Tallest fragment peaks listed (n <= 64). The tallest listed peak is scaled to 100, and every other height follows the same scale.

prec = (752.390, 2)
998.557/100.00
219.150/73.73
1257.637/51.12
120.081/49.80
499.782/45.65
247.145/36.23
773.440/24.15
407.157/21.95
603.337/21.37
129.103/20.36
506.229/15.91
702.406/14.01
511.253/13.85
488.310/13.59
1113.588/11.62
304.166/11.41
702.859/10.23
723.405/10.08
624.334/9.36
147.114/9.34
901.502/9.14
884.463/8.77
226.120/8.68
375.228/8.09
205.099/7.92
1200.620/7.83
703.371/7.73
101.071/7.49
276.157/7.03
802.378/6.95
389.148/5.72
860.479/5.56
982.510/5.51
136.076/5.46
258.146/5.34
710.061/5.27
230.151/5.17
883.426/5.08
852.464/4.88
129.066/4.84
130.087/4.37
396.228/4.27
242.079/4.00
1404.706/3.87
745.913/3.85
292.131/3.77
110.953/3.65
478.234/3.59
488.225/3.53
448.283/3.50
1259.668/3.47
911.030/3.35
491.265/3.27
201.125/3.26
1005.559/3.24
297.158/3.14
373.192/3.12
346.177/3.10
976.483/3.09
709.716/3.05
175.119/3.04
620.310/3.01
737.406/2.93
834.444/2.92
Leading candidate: VFGSDPQAVDIVEK
Confidence in the match: 0.99
Could also be: n/a
Modifications: none
Monoisotopic mass: 1502.7617 Da
Cleavages seen: 13 of 13
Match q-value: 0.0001
Stretches of unproven order: none
Ion assignments: 998.557 (y(9)), 219.150 (a(2)), 1257.637 (y(12)), 120.081 (F immonium), 499.782 (y(9)^2), 247.145 (b(2)), 773.440 (y(7)), 407.157 (internal FGSD), 603.337 (y(5)), 129.103 (y(1)-H2O), 506.229 (b(5)), 702.406 (y(6)), 511.253 (internal PQAVD), 488.310 (y(4)), 1113.588 (y(10)), 304.166 (b(3)), 702.859 (y(13)^2), 624.334 (internal PQAVDI), 147.114 (y(1)), 901.502 (y(8)), 226.120 (internal PQ), 375.228 (y(3)), 205.099 (internal FG), 1200.620 (y(11)), 101.071 (Q immonium), 276.157 (y(2)), 802.378 (b(8)), 258.146 (y(2)-H2O), 130.087 (y(1)-NH3), 396.228 (internal PQAV), 1404.706 (y(13)), 292.131 (internal FGS), 478.234 (a(5)), 491.265 (y(9)-NH3^2), 297.158 (internal PQA), 373.192 (b(4)-H2O)

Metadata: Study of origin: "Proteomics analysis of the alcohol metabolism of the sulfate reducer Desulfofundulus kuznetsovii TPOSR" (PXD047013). Sampled organism(s): Desulfofundulus sp. TPOSR. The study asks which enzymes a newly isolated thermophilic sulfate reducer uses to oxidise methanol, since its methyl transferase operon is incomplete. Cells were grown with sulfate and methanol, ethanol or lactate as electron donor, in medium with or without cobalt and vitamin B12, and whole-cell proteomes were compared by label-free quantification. Sample conditions: strain: TPOSR (DSM 110707); genome: GCF_011393055.1; material: cells; treatment: lactate (20 mM) as electron donor; time: mid-exponential phase. The protease here was trypsin. Instrument used: Orbitrap Exploris 480. Fragmentation used: HCD.